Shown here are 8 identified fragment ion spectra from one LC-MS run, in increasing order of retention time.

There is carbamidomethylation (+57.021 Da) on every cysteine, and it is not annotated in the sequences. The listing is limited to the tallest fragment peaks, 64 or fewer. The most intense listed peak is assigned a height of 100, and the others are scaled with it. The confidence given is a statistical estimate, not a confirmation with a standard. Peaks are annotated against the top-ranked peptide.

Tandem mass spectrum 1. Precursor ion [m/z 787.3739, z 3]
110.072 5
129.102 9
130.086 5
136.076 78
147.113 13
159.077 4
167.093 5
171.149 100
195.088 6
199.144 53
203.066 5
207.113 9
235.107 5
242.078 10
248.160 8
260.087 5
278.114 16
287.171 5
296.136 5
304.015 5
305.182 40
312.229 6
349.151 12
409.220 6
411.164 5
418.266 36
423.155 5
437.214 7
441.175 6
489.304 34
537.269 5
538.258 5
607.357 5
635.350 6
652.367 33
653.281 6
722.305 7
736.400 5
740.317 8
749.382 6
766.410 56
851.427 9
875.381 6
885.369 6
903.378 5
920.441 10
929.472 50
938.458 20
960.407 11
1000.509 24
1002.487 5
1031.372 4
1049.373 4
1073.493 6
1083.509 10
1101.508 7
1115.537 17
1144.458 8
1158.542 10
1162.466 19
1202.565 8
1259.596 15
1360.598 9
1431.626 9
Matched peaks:
* 147.11 = y1 +K
* 248.16 = y2 +T
* 305.18 = y3 +G
* 418.27 = y4 +L
* 489.30 = y5 +A
* 652.37 = y6 +Y
* 766.41 = y7 +N
* 929.47 = y8 +Y
* 1000.51 = y9 +A
* 1115.54 = y10 +D
* 1202.57 = y11 +S
* 1259.60 = y12 +G
* 199.14 = b2 +VV
* 312.23 = b3 +L
* 635.35 = b6 +EGH
* 736.40 = b7 +T
* 851.43 = b8 +D
* 938.46 = b9 +S
* 1158.54 = b11 +YG
* 1360.60 = b13 +SD
* 1431.63 = b14 +A
* 129.10 = y1-H2O
* 130.09 = y1-NH3
* 287.17 = y3-H2O
* 749.38 = y7-NH3
* 920.44 = b9-H2O
* 1083.51 = b10-H2O
* 171.15 = a2
* 607.36 = a6
* 159.08 = int(GT)
* 167.09 = int(GH-CO)
* 195.09 = int(GH)
* 203.07 = int(DS)
* 207.11 = int(AY-CO)
* 235.11 = int(AY)
* 242.08 = int(GSD-H2O)
* 260.09 = int(GSD)
* 278.11 = int(YN)
* 296.14 = int(GHT)
* 349.15 = int(AYN)
* 411.16 = int(GHTD)
* 437.21 = int(LEGH)
* 441.18 = int(YNY)
* 110.07 = imm. H
* 136.08 = imm. Y
Top candidate: VVLEGHTDSYGSDAYNYALGTK
Confidence: confident, 99%
Modified residues: none | Precursor error: +1.3 ppm | Bond coverage: 18 of 21

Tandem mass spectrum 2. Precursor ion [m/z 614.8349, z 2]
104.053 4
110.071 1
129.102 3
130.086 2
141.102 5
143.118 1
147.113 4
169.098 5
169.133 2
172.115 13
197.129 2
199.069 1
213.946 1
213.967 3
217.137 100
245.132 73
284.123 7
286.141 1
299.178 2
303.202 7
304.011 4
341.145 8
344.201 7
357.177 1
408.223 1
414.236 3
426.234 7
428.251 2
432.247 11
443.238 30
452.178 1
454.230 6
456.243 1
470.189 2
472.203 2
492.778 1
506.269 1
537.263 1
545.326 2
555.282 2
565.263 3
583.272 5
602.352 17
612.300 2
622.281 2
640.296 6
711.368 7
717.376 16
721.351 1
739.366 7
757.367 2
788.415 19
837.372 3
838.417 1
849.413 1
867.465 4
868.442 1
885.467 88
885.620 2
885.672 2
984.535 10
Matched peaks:
* 147.11 = y1 +K
* 303.20 = y3 +GV
* 432.25 = y4 +E
* 545.33 = y5 +I
* 602.35 = y6 +G
* 717.38 = y7 +D
* 788.42 = y8 +A
* 885.47 = y9 +P
* 443.24 = y9 2+
* 984.54 = y10 +V
* 492.78 = y10 2+
* 245.13 = b2 +ML
* 344.20 = b3 +V
* 129.10 = y1-H2O
* 130.09 = y1-NH3
* 414.24 = y4-H2O
* 867.47 = y9-H2O
* 868.44 = y9-NH3
* 217.14 = a2
* 141.10 = int(PA-CO)
* 169.10 = int(PA)
* 169.13 = int(VP-CO)
* 197.13 = int(VP)
* 284.12 = int(PAD)
* 286.14 = int(DGI)
* 341.15 = int(PADG)
* 357.18 = int(ADGI)
* 454.23 = int(PADGI)
* 583.27 = int(PADGIE)
* 104.05 = imm. M
Top candidate: MLVPADGIEGVK
Confidence: confident, 99%
Modified residues: none | Precursor error: +1.6 ppm | Bond coverage: 9 of 11

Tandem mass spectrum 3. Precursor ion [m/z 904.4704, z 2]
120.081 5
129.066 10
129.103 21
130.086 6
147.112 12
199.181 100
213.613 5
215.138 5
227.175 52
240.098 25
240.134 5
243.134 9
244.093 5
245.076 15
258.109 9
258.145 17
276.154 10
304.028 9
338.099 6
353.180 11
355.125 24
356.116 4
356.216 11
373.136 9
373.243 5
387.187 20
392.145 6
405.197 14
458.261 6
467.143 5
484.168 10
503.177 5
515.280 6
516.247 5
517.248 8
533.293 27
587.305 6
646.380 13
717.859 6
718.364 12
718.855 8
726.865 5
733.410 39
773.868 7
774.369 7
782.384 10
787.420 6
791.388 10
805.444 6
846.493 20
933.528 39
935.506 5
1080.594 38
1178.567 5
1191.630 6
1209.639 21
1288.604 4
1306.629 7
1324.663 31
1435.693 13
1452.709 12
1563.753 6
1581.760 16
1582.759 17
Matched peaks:
* 147.11 = y1 +K
* 276.15 = y2 +E
* 405.20 = y3 +E
* 533.29 = y4 +K
* 646.38 = y5 +L
* 733.41 = y6 +S
* 846.49 = y7 +L
* 933.53 = y8 +S
* 1080.59 = y9 +F
* 1209.64 = y10 +E
* 1324.66 = y11 +D
* 1452.71 = y12 +Q
* 726.87 = y12 2+
* 1581.76 = y13 +E
* 791.39 = y13 2+
* 227.18 = b2 +LI
* 356.22 = b3 +E
* 129.10 = y1-H2O
* 130.09 = y1-NH3
* 258.15 = y2-H2O
* 387.19 = y3-H2O
* 515.28 = y4-H2O
* 458.26 = y8-H2O 2+
* 1191.63 = y10-H2O
* 1435.69 = y12-NH3
* 717.86 = y12-H2O 2+
* 1563.75 = y13-H2O
* 782.38 = y13-H2O 2+
* 199.18 = a2
* 215.14 = int(IE-CO)
* 240.10 = int(EQ-H2O)
* 243.13 = int(IE)
* 244.09 = int(QD)
* 245.08 = int(DE)
* 258.11 = int(EQ)
* 355.13 = int(EQD-H2O)
* 373.14 = int(EQD)
* 392.15 = int(DEF)
* 120.08 = imm. F
* 1582.76 = y13 isotope
Top candidate: LIEQDEFSLSLKEEK
Confidence: confident, 99%
Modified residues: none | Precursor error: +0.6 ppm | Bond coverage: 13 of 14

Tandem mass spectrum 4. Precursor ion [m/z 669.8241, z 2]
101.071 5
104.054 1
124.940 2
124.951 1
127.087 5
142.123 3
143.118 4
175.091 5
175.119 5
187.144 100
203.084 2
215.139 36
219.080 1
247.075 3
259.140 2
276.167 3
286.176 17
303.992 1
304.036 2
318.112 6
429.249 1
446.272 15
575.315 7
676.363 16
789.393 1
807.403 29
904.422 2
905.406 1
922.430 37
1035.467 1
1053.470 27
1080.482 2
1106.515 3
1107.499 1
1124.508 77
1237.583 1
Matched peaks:
* 175.12 = y1 +R
* 276.17 = y2 +T
* 446.27 = y4 +GL
* 575.32 = y5 +E
* 676.36 = y6 +T
* 807.40 = y7 +M
* 922.43 = y8 +D
* 1053.47 = y9 +M
* 1124.51 = y10 +A
* 1237.58 = y11 +I
* 215.14 = b2 +TI
* 286.18 = b3 +A
* 259.14 = y2-NH3
* 429.25 = y4-NH3
* 789.39 = y7-H2O
* 904.42 = y8-H2O
* 905.41 = y8-NH3
* 1035.47 = y9-H2O
* 187.14 = a2
* 175.09 = int(AM-CO)
* 203.08 = int(AM)
* 219.08 = int(MD-CO)
* 247.08 = int(MD)
* 318.11 = int(AMD)
* 104.05 = imm. M
Top candidate: TIAMDMTEGLTR
Confidence: confident, 99%
Modified residues: none | Precursor error: +1.3 ppm | Bond coverage: 10 of 11

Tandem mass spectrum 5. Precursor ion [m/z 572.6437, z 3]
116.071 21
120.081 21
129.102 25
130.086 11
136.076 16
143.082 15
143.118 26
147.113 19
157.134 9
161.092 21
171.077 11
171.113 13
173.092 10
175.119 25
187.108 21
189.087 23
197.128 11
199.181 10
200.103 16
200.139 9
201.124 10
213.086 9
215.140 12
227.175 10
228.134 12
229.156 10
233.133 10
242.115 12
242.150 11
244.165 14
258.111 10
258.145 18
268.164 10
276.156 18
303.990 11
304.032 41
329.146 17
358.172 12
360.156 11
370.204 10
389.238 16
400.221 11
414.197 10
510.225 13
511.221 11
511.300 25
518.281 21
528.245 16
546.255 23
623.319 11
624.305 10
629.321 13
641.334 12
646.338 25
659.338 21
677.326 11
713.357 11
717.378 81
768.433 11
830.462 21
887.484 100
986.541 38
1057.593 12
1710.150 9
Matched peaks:
* 147.11 = y1 +K
* 276.16 = y2 +E
* 389.24 = y3 +I
* 518.28 = y4 +E
* 646.34 = y5 +Q
* 717.38 = y6 +A
* 830.46 = y7 +L
* 887.48 = y8 +G
* 986.54 = y9 +V
* 1057.59 = y10 +A
* 189.09 = b2 +ST
* 546.26 = b6
* 659.34 = b7 +L
* 129.10 = y1-H2O
* 130.09 = y1-NH3
* 258.15 = y2-H2O
* 629.32 = y5-NH3
* 171.08 = b2-H2O
* 242.12 = b3-H2O
* 414.20 = b5-H2O
* 528.25 = b6-H2O
* 641.33 = b7-H2O
* 713.36 = b8-NH3
* 161.09 = a2
* 143.12 = int(AV-CO)
* 171.11 = int(AV)
* 173.09 = int(TA)
* 200.10 = int(AQ)
* 200.14 = int(NL-CO)
* 228.13 = int(NL)
* 242.15 = int(GLA)
* 258.11 = int(QE)
* 329.15 = int(AQE)
* 358.17 = int(ATAN)
* 400.22 = int(TANL)
Top candidate: STATANLAVGLAQEIEK
Confidence: confident, 99%
Modified residues: none | Precursor error: -0.5 ppm | Bond coverage: 12 of 16

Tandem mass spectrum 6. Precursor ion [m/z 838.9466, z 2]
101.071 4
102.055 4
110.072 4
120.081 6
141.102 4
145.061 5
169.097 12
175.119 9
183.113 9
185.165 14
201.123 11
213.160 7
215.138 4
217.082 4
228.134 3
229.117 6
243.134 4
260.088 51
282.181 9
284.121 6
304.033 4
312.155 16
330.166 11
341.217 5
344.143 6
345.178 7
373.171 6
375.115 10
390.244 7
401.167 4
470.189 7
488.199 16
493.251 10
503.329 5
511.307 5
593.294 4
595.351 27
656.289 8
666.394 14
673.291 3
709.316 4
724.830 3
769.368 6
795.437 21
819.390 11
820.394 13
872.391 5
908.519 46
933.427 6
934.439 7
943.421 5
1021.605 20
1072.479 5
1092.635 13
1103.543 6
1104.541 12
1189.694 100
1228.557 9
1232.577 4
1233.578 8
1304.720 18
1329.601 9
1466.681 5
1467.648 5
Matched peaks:
* 175.12 = y1 +R
* 390.24 = y3 +SK
* 503.33 = y4 +I
* 666.39 = y5 +Y
* 795.44 = y6 +E
* 908.52 = y7 +L
* 1021.61 = y8 +I
* 511.31 = y8 2+
* 1092.64 = y9 +A
* 1189.69 = y10 +P
* 595.35 = y10 2+
* 1304.72 = y11 +D
* 145.06 = b2 +SG
* 260.09 = b3 +D
* 373.17 = b4 +L
* 488.20 = b5 +D
* 656.29 = b7 +PA
* 769.37 = b8 +I
* 470.19 = b5-H2O
* 345.18 = a4
* 141.10 = int(PA-CO)
* 169.10 = int(PA)
* 215.14 = int(LE-CO)
* 229.12 = int(DL)
* 243.13 = int(LE)
* 282.18 = int(PAI)
* 344.14 = int(DLD)
* 401.17 = int(GDLD)
* 102.06 = imm. E
Top candidate: SGDLDPAILEYISKR
Confidence: confident, 99%
Modified residues: none | Precursor error: +0.3 ppm | Bond coverage: 12 of 14
Further peaks fit a co-eluting peptide: LSEIEGLNPESMLDK [z=2] - b2 201.12, b3 330.17, y5 593.29, y7 819.39, y10 1103.54, y11 1232.58

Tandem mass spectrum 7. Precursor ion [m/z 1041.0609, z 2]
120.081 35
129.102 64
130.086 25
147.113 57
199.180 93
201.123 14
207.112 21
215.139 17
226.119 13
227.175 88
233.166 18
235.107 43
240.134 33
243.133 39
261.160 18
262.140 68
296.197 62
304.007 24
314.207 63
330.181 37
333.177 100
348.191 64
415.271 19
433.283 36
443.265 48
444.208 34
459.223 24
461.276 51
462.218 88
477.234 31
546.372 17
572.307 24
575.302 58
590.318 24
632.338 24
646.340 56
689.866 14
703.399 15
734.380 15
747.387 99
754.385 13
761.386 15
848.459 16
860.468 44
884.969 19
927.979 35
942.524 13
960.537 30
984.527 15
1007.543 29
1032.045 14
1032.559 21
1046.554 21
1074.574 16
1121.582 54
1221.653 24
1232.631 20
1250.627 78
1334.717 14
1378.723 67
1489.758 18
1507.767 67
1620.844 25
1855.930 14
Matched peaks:
* 147.11 = y1 +K
* 262.14 = y2 +D
* 333.18 = y3 +A
* 462.22 = y4 +E
* 575.30 = y5 +L
* 646.34 = y6 +A
* 747.39 = y7 +T
* 860.47 = y8 +I
* 1007.54 = y9 +F
* 1121.58 = y10 +N
* 1250.63 = y11 +E
* 1378.72 = y12 +K
* 689.87 = y12 2+
* 1507.77 = y13 +E
* 754.39 = y13 2+
* 1620.84 = y14 +L
* 927.98 = y16 2+ +SF
* 984.53 = y17 2+ +L
* 227.18 = b2 +IL
* 314.21 = b3 +S
* 461.28 = b4 +F
* 703.40 = b6 +LE
* 960.54 = b8 +KE
* 1074.57 = b9 +N
* 1221.65 = b10 +F
* 1334.72 = b11 +I
* 129.10 = y1-H2O
* 130.09 = y1-NH3
* 444.21 = y4-H2O
* 1232.63 = y11-H2O
* 1489.76 = y13-H2O
* 296.20 = b3-H2O
* 443.27 = b4-H2O
* 942.52 = b8-H2O
* 199.18 = a2
* 433.28 = a4
* 1032.05 = precursor-H2O 2+
* 1032.56 = precursor-NH3 2+
* 201.12 = int(LS)
* 207.11 = int(SF-CO)
* 215.14 = int(IT)
* 233.17 = int(FL-CO)
* 235.11 = int(SF)
* 243.13 = int(LE)
* 261.16 = int(FL)
* 330.18 = int(LSF-H2O)
* 348.19 = int(LSF)
* 477.23 = int(SFLE)
* 120.08 = imm. F
Top candidate: ILSFLEKENFITALEADK
Confidence: confident, 99%
Modified residues: none | Precursor error: -0.9 ppm | Bond coverage: 17 of 17

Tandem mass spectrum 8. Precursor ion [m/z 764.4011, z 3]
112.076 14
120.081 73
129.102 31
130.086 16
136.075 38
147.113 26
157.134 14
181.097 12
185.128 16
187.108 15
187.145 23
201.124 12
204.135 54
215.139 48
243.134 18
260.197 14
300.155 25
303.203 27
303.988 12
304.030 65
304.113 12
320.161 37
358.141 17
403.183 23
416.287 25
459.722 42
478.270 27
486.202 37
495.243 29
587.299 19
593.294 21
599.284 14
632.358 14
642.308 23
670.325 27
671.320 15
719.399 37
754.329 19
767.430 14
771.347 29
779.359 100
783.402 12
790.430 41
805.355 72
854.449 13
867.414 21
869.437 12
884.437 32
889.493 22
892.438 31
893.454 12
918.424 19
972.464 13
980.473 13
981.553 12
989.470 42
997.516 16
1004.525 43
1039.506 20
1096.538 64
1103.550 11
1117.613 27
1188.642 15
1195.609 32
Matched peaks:
* 147.11 = y1 +K
* 260.20 = y2 +L
* 478.27 = y4 +SM
* 593.29 = y5 +D
* 779.36 = y7 +GE
* 892.44 = y8 +L
* 1039.51 = y9 +F
* 1096.54 = y10 +G
* 1195.61 = y11 +V
* 243.13 = b2 +LE
* 642.31 = b6
* 771.35 = b7 +E
* 884.44 = b8 +L
* 997.52 = b9 +L
* 129.10 = y1-H2O
* 130.09 = y1-NH3
* 754.33 = b7-NH3
* 867.41 = b8-NH3
* 215.14 = a2
* 300.16 = int(LGE)
* 120.08 = imm. F
Top candidate: LEDANVELLVVGFLGEDSMLK
Confidence: confident, 99%
Modified residues: none | Precursor error: +2.1 ppm | Bond coverage: 14 of 20

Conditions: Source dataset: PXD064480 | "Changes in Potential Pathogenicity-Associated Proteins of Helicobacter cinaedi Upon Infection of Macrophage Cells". The sample analysed here came from Helicobacter cinaedi CCUG 18818 = ATCC BAA-847. The sample: strain: ATCC BAA-847. The sample was digested using trypsin. Instrument used: Q Exactive HF.